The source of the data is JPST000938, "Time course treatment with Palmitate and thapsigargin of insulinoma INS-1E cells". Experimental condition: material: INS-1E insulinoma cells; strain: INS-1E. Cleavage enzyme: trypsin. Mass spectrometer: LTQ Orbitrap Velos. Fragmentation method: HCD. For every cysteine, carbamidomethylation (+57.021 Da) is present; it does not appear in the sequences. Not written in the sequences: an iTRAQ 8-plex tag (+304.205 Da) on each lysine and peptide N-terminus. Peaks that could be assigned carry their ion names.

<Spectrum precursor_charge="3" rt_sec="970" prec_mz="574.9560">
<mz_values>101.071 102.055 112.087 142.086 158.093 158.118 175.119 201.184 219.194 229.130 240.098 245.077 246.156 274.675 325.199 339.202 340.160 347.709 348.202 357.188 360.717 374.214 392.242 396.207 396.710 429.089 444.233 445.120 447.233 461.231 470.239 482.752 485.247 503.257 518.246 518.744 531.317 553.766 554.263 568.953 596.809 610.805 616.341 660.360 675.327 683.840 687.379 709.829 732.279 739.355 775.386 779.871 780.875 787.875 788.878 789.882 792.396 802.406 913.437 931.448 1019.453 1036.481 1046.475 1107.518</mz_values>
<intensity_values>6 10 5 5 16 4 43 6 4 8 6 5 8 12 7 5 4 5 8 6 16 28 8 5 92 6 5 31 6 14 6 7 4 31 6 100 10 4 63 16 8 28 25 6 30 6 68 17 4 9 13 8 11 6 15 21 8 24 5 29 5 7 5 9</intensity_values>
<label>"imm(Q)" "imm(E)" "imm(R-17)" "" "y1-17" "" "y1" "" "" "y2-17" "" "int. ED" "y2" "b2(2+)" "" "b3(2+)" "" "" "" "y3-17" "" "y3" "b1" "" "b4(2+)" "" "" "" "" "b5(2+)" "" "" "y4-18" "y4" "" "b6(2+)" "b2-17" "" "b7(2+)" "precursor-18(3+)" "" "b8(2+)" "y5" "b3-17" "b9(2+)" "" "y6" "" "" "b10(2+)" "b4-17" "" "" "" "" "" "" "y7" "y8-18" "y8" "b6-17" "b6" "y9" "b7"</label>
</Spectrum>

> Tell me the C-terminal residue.
It is arginine (R).

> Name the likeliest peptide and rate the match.
SREDEDALEQAR
Match probability: 99%
Not ruled out: n/a